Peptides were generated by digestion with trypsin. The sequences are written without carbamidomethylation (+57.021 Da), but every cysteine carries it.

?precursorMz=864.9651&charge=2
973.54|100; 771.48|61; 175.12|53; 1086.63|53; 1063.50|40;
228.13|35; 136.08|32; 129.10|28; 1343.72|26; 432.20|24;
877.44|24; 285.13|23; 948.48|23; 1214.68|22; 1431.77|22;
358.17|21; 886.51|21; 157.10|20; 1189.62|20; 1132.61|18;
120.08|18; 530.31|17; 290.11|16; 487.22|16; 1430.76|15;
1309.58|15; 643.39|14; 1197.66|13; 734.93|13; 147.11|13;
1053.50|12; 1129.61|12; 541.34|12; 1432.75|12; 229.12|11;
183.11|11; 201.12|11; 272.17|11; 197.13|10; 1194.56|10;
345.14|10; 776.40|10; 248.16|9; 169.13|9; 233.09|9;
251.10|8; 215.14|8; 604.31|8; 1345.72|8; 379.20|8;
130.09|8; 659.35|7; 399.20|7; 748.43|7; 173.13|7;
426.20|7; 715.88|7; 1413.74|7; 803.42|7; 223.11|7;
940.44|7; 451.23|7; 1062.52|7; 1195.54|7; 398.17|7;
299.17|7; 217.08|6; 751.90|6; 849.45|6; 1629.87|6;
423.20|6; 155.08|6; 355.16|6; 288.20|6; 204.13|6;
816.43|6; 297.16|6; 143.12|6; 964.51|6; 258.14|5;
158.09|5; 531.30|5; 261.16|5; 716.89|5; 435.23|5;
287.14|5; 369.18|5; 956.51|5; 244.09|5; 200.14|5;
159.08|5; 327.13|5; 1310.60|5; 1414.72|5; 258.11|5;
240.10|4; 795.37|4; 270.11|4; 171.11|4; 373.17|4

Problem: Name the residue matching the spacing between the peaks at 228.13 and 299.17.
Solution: Gap 71.04: alanine (A), residue mass 71.04.

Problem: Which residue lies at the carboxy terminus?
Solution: The residue is arginine (R).

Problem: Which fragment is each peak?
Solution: y8 at 973.54 | y6 at 771.48 | y1 at 175.12 | y9 at 1086.63 | b3 at 228.13 | a2 at 129.10 | y11 at 1343.72 | y10 at 1214.68 | y12 isotope at 1431.77 | y7 at 886.51 | b2 at 157.10 | y4 at 530.31 | y12 at 1430.76 | y5 at 643.39 | y10-NH3 at 1197.66 | int(LS-H2O) at 183.11 | int(LS) at 201.12 | int(SEQ) at 345.14 | int(LS-CO) at 173.13 | y12++ at 715.88 | y12-NH3 at 1413.74 | b10-H2O at 940.44 | b4 at 299.17 | int(SE) at 217.08 | y15 at 1629.87 | y2 at 288.20 | y1-NH3 at 158.09 | int(GAAS) at 287.14 | y8-NH3 at 956.51 | a3 at 200.14 | int(AS) at 159.08 | int(SEQ-H2O) at 327.13 | int(EQ) at 258.11 | int(EQ-H2O) at 240.10

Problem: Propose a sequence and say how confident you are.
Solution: VGAASEQLSDKLNQLR, almost certain, 99%

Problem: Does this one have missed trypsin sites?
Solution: 1, namely after K11.

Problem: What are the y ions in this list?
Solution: y1, y2, y4, y5, y6, y7, y8, y9, y10, y11, y12 and y15.